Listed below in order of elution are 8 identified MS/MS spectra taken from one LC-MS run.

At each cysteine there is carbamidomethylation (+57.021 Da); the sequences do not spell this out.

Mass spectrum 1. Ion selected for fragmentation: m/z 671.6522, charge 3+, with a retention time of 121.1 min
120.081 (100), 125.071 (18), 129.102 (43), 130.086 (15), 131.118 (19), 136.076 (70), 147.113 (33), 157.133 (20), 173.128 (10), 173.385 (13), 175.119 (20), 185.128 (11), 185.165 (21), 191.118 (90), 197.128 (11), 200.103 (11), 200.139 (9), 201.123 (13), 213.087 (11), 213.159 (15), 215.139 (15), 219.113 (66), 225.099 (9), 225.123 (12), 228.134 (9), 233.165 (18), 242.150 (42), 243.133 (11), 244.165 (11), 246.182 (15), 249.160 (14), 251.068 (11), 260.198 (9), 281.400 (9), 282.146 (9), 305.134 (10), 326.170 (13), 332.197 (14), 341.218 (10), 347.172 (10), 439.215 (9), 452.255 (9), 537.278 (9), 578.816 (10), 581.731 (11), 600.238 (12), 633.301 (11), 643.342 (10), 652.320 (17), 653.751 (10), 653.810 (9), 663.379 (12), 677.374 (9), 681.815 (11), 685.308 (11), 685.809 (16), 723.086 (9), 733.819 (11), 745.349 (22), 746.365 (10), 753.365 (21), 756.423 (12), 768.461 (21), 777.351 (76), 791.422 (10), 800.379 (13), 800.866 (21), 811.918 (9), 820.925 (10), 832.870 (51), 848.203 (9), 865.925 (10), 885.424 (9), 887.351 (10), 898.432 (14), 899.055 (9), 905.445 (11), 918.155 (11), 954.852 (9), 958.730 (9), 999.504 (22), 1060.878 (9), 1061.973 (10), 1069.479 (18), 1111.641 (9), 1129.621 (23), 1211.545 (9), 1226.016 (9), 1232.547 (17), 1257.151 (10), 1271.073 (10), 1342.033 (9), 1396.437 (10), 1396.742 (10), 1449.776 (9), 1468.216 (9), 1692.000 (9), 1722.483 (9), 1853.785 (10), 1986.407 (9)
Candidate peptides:
- AFLQPSHYDADEVM(ox)FVK (confidence 99%)
Mods: oxidation on M14
Theoretical neutral mass: 2011.9350 Da
Order taken from the database: A1-F2, P5-S6, D9-M14
Ion assignments: 120.08 is imm F, 129.10 is y1-H2O, 130.09 is y1-NH3, 136.08 is imm Y, 147.11 is y1, 191.12 is a2, 197.13 is y3²⁺, 219.11 is b2, 246.18 is y2, 332.20 is b3, 600.24 is internal PSHYD, 685.31 is y11²⁺, 685.81 is y11²⁺ iso1, 745.35 is y13-CH4SO²⁺, 777.35 is y13²⁺, 832.87 is y14-NH3²⁺, 1069.48 is y9, 1232.55 is y10

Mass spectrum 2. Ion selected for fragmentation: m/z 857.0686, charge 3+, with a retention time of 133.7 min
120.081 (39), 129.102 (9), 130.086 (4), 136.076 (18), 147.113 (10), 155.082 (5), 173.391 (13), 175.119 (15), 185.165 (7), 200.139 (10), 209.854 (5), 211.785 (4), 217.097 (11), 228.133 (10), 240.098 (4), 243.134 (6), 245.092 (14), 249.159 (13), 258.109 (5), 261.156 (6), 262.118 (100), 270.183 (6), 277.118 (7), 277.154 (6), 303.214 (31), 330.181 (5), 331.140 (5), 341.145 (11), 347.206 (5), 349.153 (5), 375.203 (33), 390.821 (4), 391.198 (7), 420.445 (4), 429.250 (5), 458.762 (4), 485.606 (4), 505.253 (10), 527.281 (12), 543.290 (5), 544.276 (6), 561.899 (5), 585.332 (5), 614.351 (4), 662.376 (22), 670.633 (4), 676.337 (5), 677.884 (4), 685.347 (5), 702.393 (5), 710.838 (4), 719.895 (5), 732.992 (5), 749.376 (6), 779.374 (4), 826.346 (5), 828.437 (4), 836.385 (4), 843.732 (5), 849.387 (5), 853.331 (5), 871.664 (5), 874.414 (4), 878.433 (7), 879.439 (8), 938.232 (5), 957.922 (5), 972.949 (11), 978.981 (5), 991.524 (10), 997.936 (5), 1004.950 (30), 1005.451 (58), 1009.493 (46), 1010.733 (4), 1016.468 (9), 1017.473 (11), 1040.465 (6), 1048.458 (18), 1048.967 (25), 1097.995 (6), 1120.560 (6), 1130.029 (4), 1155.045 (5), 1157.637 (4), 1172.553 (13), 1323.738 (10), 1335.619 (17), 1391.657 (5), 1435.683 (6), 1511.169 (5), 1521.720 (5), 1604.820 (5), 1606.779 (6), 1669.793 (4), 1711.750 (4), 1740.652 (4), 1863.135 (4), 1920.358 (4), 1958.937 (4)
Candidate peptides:
- FNIVSPGADM(ox)SVYYPYTETDKR (confidence 90%)
Mods: oxidation on M10
Theoretical neutral mass: 2568.1843 Da
Order taken from the database: F1-N2, V4-S5, P6-M10, S11-V12, P15-Y16, T17-D20
Ion assignments: 120.08 is imm F, 136.08 is imm Y, 155.08 is internal PG, 175.12 is y1, 200.14 is internal NI-CO, 228.13 is internal NI, 245.09 is b2-NH3, 262.12 is b2, 303.21 is y2, 341.15 is internal PGAD, 347.21 is a3, 375.20 is b3, 505.25 is y8²⁺, 543.29 is b5-H2O, 544.28 is b5-NH3, 749.38 is y6, 972.95 is y17-CH4SO²⁺, 1004.95 is y17²⁺, 1005.45 is y17²⁺ iso1, 1009.49 is y8, 1098.00 is y19²⁺, 1172.55 is y9, 1335.62 is y10, 1521.72 is y12

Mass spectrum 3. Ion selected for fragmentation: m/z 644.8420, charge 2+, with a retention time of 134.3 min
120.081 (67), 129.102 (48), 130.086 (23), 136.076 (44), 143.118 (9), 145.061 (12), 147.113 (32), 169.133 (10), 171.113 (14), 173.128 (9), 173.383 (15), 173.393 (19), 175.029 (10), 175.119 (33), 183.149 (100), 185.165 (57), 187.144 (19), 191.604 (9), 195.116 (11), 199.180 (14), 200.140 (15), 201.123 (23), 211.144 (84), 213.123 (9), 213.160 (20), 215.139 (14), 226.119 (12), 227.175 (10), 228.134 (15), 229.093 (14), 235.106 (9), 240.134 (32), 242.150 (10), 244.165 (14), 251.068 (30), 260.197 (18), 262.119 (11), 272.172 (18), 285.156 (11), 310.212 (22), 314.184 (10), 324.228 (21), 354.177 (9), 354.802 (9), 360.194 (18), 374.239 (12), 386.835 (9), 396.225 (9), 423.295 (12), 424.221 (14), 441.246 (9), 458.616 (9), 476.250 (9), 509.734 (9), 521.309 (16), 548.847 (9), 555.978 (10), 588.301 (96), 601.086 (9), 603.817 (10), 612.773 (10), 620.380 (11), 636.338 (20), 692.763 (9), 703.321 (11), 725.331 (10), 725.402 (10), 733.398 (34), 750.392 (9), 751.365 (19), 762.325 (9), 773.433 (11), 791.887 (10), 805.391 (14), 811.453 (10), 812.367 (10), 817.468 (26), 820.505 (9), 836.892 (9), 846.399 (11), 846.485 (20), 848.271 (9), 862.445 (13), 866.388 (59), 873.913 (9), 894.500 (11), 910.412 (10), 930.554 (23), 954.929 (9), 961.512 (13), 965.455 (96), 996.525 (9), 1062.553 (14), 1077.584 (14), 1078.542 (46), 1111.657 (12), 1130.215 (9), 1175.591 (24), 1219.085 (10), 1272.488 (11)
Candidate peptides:
- LPIVDDDFNLK (confidence 99%)
Mods: none
Theoretical neutral mass: 1287.6711 Da
Order taken from the database: none
Ion assignments: 120.08 is imm F, 129.10 is y1-H2O, 130.09 is y1-NH3, 147.11 is y1, 183.15 is a2, 211.14 is b2, 260.20 is y2, 310.21 is internal PIV, 324.23 is b3, 374.24 is y3, 423.30 is b4, 521.31 is y4, 588.30 is y10²⁺, 636.34 is y5, 751.37 is y6, 866.39 is y7, 965.46 is y8, 1078.54 is y9, 1175.59 is y10

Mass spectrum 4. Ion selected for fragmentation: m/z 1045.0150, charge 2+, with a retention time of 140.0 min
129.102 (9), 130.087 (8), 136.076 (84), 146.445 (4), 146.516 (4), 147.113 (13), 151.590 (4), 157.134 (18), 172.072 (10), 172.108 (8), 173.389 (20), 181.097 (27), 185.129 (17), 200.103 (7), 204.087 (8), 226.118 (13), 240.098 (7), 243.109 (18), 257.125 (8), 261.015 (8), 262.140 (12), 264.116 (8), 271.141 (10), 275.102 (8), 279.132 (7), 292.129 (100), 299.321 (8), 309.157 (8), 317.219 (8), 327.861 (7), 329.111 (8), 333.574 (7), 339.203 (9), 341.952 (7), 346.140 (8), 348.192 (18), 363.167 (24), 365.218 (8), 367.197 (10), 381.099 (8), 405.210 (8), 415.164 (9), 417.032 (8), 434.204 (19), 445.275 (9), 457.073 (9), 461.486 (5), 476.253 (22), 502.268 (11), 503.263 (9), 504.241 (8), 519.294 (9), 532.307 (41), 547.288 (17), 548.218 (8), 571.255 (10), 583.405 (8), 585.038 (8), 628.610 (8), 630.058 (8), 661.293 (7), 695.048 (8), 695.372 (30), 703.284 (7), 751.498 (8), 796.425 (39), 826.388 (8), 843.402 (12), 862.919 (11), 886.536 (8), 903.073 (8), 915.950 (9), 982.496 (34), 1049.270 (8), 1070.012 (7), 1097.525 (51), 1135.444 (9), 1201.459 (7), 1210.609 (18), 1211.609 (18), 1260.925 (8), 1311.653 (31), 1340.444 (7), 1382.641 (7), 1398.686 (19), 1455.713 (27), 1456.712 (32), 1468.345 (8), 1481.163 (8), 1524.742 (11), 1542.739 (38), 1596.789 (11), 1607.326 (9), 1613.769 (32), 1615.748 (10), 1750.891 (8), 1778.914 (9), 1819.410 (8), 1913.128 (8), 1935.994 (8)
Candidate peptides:
- AIYQASGSTIDWTYSQGIK (confidence 99%)
Mods: none
Theoretical neutral mass: 2088.0164 Da
Order taken from the database: A1-I2, G17-I18
Ion assignments: 129.10 is y1-H2O, 130.09 is y1-NH3, 136.08 is imm Y, 147.11 is y1, 157.13 is a2, 172.11 is internal QA-CO, 185.13 is b2, 200.10 is internal QA, 292.13 is internal YQ, 317.22 is y3, 348.19 is b3, 363.17 is internal YQA, 405.21 is internal IYQ, 445.28 is y4, 476.25 is b4, 519.29 is a5, 532.31 is y5, 547.29 is b5, 695.37 is y6, 796.43 is y7, 862.92 is y16-NH3²⁺, 982.50 is y8, 1097.53 is y9, 1210.61 is y10, 1211.61 is y10 iso1, 1311.65 is y11, 1398.69 is y12, 1455.71 is y13, 1456.71 is y13 iso1, 1524.74 is y14-H2O, 1542.74 is y14, 1613.77 is y15

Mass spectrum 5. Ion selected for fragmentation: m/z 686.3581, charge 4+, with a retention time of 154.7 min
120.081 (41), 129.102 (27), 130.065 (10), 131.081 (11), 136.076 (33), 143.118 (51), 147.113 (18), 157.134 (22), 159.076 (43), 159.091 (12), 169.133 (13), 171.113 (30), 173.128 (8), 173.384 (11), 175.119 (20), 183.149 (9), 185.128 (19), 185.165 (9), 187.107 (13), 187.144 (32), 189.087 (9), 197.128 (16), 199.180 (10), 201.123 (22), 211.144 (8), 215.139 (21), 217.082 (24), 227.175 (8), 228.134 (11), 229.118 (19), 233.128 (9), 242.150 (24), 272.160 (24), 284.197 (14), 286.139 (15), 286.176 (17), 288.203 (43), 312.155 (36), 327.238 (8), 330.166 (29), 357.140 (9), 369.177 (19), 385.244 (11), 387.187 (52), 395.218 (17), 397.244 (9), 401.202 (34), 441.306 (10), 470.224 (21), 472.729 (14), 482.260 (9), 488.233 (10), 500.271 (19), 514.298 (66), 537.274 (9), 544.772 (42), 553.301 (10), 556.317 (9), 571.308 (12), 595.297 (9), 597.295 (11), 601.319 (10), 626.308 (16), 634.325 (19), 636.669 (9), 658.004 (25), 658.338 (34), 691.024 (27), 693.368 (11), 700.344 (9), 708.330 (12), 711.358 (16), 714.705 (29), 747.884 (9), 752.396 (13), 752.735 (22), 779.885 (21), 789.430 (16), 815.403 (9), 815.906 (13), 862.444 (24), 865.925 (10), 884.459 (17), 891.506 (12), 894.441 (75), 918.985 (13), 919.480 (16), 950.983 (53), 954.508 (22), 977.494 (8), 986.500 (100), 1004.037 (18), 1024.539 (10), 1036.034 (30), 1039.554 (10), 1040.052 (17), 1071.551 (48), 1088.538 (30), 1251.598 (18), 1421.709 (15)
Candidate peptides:
- TGIDTLAVAIGTAHGIYPSDM(ox)KPELR (confidence 99%)
Mods: oxidation on M21
Theoretical neutral mass: 2741.4058 Da
Order taken from the database: T1-G2, G15-I16, P18-D20, M21-K22, P23-E24
Ion assignments: 131.08 is a2, 136.08 is imm Y, 143.12 is internal GI-CO, 157.13 is internal LA-CO, 159.08 is b2, 171.11 is internal GI, 175.12 is y1, 185.13 is internal LA, 187.14 is internal TL-CO, 189.09 is internal DT-CO, 197.13 is internal TL-H2O, 201.12 is internal ID-CO, 215.14 is internal TL, 217.08 is internal DT, 229.12 is internal ID, 242.15 is internal AVA, 272.16 is b3, 284.20 is internal LAV, 286.14 is internal GID, 286.18 is internal TLA, 288.20 is y2, 312.16 is internal IDT-H2O, 330.17 is internal IDT, 369.18 is b4-H2O, 385.24 is internal TLAV, 387.19 is b4, 395.22 is y6²⁺, 401.20 is internal DTLA, 470.22 is b5-H2O, 488.23 is b5, 514.30 is y4, 544.77 is y9²⁺, 601.32 is b6, 626.31 is y10²⁺, 634.33 is y17³⁺, 658.00 is y18³⁺, 658.34 is y18³⁺ iso1, 691.02 is y19³⁺, 711.36 is y12²⁺, 714.71 is y20³⁺, 747.88 is y13-CH4SO²⁺, 752.40 is y21³⁺, 752.74 is y21³⁺ iso1, 779.89 is y13²⁺, 789.43 is y6, 815.40 is y14²⁺, 815.91 is y14²⁺ iso1, 862.44 is y16-CH4SO²⁺, 865.93 is y15²⁺, 894.44 is y16²⁺, 918.99 is y17-CH4SO²⁺, 919.48 is y17-CH4SO²⁺ iso1, 950.98 is y17²⁺, 954.51 is y18-CH4SO²⁺, 977.49 is b20²⁺, 986.50 is y18²⁺, 1004.04 is y19-CH4SO²⁺, 1024.54 is y9-CH4SO, 1036.03 is y19²⁺, 1039.55 is y20-CH4SO²⁺, 1040.05 is y20-CH4SO²⁺ iso1, 1071.55 is y20²⁺, 1088.54 is y9, 1251.60 is y10, 1421.71 is y12

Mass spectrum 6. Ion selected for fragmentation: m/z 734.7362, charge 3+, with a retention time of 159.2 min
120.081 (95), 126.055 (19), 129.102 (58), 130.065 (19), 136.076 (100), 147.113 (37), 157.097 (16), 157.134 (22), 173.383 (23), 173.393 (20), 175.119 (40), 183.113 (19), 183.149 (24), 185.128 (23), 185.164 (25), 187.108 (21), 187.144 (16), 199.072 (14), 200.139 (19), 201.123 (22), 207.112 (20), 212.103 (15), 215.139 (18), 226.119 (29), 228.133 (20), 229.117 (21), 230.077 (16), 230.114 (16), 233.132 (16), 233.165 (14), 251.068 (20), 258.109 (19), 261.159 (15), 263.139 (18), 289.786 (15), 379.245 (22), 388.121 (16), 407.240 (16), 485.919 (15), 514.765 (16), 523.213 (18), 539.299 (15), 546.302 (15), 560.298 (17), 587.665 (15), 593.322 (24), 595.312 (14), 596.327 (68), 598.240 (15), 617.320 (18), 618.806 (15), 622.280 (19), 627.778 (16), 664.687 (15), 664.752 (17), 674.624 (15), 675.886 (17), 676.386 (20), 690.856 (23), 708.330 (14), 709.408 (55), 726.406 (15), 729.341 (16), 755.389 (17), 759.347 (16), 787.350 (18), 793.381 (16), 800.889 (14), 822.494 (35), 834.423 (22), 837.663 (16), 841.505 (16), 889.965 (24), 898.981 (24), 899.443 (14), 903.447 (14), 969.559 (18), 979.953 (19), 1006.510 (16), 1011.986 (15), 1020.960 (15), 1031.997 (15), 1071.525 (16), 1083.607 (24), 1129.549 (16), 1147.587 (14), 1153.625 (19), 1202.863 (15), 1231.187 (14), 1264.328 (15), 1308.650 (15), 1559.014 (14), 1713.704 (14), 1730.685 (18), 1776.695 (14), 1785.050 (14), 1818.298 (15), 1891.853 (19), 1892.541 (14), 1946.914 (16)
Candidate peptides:
- LVGHWGTTPGLNFLIGHINR (confidence 99%)
Mods: none
Theoretical neutral mass: 2201.1858 Da
Order taken from the database: L1-H4, G6-T7, P9-G10, H17-N19
Ion assignments: 120.08 is imm F, 175.12 is y1, 185.16 is a2, 379.25 is a4, 407.24 is b4, 539.30 is y4, 560.30 is b11²⁺, 593.32 is b5, 596.33 is y5, 617.32 is b12²⁺, 675.89 is y12²⁺, 676.39 is y12²⁺ iso1, 690.86 is b13²⁺, 709.41 is y6, 726.41 is y13²⁺, 822.49 is y7, 834.42 is b8-H2O, 889.97 is y16-NH3²⁺, 969.56 is y8, 1006.51 is b10, 1083.61 is y9

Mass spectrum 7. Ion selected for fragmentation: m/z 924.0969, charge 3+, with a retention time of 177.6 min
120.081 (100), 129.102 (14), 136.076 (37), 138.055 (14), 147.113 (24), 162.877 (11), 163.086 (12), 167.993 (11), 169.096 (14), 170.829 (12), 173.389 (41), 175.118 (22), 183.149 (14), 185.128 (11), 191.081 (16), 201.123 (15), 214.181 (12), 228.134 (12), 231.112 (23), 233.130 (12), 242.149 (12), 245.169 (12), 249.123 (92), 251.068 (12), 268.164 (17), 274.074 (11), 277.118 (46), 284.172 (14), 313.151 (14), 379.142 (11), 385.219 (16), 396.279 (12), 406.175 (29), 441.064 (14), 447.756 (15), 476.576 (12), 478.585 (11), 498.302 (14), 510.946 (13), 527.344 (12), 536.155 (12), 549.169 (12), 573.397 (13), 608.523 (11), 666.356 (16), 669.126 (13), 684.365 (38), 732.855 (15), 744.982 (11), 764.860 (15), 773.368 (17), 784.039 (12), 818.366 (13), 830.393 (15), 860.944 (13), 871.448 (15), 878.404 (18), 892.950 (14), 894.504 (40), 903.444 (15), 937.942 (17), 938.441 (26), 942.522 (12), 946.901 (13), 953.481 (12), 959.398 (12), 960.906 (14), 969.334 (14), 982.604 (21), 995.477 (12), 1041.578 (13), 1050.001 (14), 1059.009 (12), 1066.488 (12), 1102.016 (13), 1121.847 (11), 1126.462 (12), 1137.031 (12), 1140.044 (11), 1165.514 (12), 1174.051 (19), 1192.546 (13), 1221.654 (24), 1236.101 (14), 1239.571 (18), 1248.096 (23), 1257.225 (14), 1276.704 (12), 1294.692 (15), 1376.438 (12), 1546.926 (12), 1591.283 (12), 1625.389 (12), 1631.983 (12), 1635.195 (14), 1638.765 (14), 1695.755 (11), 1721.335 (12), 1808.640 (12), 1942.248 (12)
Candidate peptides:
- EFFGSSQLSQFM(ox)DQNNPLGELTHK (confidence 90%)
Mods: oxidation on M12
Theoretical neutral mass: 2769.2704 Da
Order taken from the database: E1-F2, G4-S5, S6-L8, S9-Q10, F11-N16, P17-L18, G19-E20
Ion assignments: 120.08 is imm F, 129.10 is y1-H2O, 147.11 is y1, 249.12 is a2, 268.16 is internal PLG, 277.12 is b2, 284.17 is y2, 385.22 is y3, 406.18 is b3-H2O, 447.76 is y8²⁺, 498.30 is y4, 666.36 is y6-H2O, 684.37 is y6, 830.39 is y14²⁺, 878.40 is b8-H2O, 894.50 is y8, 937.94 is y16²⁺, 938.44 is y16²⁺ iso1, 1050.00 is y18-NH3²⁺, 1102.02 is y19²⁺, 1137.03 is y20-NH3²⁺, 1174.05 is y21²⁺

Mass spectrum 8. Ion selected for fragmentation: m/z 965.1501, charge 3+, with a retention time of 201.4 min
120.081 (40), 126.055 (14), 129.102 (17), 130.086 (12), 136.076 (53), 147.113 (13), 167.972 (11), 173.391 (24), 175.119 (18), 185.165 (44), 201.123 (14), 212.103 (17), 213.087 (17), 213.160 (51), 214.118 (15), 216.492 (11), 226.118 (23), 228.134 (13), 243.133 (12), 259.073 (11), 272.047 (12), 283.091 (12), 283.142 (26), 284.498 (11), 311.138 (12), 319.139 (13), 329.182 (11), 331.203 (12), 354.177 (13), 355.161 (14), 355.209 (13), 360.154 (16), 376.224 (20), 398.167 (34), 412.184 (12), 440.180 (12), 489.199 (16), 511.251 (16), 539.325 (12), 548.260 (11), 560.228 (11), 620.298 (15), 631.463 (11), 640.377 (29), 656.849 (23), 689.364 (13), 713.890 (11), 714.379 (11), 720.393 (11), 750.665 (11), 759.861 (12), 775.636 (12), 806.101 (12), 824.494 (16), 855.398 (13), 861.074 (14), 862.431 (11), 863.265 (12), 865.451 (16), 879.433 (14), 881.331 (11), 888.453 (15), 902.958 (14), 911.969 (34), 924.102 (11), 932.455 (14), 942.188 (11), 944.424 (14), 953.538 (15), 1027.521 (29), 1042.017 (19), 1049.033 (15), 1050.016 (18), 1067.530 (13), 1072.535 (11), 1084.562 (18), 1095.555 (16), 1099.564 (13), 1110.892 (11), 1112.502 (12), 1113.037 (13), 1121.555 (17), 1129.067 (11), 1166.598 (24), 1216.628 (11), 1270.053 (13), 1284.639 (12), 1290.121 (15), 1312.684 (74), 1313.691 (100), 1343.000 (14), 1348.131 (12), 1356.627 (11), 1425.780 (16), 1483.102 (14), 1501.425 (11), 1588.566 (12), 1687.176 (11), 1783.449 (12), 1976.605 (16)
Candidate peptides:
- LVYFETFGNPNADLPDFEAITAIAHK (confidence 90%)
Mods: none
Theoretical neutral mass: 2892.4334 Da
Order taken from the database: L1-V2, F4-E5, T6-N9, P10-D13, P15-F17, A19-I20, A22-I23, A24-H25
Ion assignments: 120.08 is imm F, 129.10 is y1-H2O, 130.09 is y1-NH3, 136.08 is imm Y, 147.11 is y1, 185.17 is a2, 213.16 is b2, 283.14 is internal PNA, 319.14 is internal FGN, 355.21 is y3, 360.15 is internal PDF, 376.22 is b3, 398.17 is internal PNAD, 440.18 is internal YFE, 489.20 is internal PDFE, 511.25 is internal PNADL, 539.33 is y5, 640.38 is y6, 656.85 is y12²⁺, 824.49 is y8, 902.96 is y17-H2O²⁺, 911.97 is y17²⁺, 953.54 is y9, 1113.04 is y21-NH3²⁺, 1121.56 is y21²⁺, 1312.68 is y12, 1313.69 is y12 iso1, 1425.78 is y13

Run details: Label-free metaproteomics of stool microbes from healthy volunteers and ulcerative colitis patients, run in parallel with 16S rRNA sequencing, to find proteins differing between the groups. A subset of samples was also enriched with a biotinylated fluorophosphonate probe to profile active serine hydrolases. Experimental condition: organism: human gut microbiota; material: fecal microbes (stool). Proteolytic enzyme: trypsin. Fragment spectra were generated by HCD and measured on Orbitrap Fusion.